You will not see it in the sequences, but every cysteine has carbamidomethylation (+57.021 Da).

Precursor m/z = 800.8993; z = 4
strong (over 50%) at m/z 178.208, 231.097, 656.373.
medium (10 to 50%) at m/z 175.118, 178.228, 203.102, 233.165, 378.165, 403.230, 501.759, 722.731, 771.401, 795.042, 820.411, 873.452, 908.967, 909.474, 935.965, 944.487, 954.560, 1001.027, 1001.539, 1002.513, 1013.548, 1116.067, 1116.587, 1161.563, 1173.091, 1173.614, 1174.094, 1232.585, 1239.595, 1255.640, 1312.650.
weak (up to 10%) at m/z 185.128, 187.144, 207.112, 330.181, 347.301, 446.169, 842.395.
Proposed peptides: no confident match

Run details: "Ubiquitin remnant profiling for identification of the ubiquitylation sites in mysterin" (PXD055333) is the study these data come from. Species: Homo sapiens. Sample details: strain: HEK293T; material: cells; genotype: mysterin RING finger mutant (H4014N) overexpression; extract: K-ε-GG ubiquitin remnant peptide enrichment. Digestion enzyme: trypsin. The peptide ions were fragmented by HCD; the mass spectrometer was Orbitrap Fusion Lumos.